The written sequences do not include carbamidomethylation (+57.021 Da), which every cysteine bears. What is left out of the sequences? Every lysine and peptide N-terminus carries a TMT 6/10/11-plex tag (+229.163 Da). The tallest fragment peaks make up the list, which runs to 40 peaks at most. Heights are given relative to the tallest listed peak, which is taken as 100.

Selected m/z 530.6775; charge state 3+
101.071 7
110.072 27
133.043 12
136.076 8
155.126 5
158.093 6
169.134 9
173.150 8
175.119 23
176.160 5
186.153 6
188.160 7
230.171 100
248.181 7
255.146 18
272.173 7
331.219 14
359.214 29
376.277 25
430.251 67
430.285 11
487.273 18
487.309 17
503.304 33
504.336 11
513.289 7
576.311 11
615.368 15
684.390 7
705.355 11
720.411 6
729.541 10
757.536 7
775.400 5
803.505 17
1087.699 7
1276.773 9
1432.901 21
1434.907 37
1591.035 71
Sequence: GKILSEQK - 90%
Chemical formula: C63[13C]12H131N14[15N]3O19
Backbone bonds with an ion: 4 of 7
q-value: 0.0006
Protein's organism: Homo sapiens
Precursor neutral mass: 1589.011 Da
Fragment ions: 230.171 is whole tag, 376.277 is y1, 487.309 is y2-NH3, 615.368 is y3-H2O, 504.336 is y2, 729.541 is a3, 101.071 is imm Q, 757.536 is b3, 720.411 is y4

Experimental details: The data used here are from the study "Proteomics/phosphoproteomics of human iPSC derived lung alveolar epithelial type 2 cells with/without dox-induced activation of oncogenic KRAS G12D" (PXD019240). Sample source (organism): Homo sapiens. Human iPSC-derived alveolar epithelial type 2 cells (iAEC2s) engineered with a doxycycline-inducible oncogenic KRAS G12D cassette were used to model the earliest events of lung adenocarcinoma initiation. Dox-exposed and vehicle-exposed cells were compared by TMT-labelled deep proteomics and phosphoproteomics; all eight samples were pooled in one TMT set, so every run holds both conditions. Experimental condition: strain: iPSC line with NKX2-1 GFP and SFTPC tdTomato reporters; material: iPSC-derived alveolar epithelial type 2 cells; genotype: doxycycline-inducible KRAS G12D in AAVS1; extract: whole proteome; tmt mix: doxycycline vs vehicle. Protease used: trypsin. Source instrument: Q Exactive HF-X. Multiply charged fragments may be listed at their singly charged m/z, since the data were charge-deconvoluted.